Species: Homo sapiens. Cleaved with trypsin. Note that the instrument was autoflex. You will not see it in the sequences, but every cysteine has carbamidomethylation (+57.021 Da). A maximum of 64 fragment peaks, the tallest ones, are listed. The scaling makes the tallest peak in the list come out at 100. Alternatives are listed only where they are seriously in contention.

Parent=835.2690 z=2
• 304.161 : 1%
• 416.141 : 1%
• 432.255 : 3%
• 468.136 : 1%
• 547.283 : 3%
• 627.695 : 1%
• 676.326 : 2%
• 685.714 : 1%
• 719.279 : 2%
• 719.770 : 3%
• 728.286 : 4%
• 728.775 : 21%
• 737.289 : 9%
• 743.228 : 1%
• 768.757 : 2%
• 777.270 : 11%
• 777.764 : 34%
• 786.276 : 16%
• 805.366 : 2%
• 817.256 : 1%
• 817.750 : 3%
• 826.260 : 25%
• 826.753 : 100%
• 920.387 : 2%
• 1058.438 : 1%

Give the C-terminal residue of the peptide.
Residue: arginine (R).

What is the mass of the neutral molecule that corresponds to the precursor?
1668.523 Da, found by subtracting 1.00728 from the m/z and multiplying the difference by 2.

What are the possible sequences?
QGDDS[Phospho]S[Phospho]DEEDKER, probability 99%

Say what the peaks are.
826.75 [precursor-NH3++], 826.26 [precursor-H2O++], 786.28 [precursor-H3PO4++], 432.26 [y(3)+], 547.28 [y(4)+], 805.37 [y(6)+], 676.33 [y(5)+], 920.39 [y(7)+], 627.70 [y(9)++], 304.16 [y(2)+], 416.14 [b(4)+]

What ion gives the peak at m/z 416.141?
The peak at m/z 416.141 comes from b(4)+, that is, the first 4 residues (QGDD), charge 1+.

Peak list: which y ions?
y2, y3, y4, y5, y6, y7 and y9.

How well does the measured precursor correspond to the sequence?
Since the calculated m/z is 835.2668, the error works out to +2.7 ppm.

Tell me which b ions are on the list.
b4.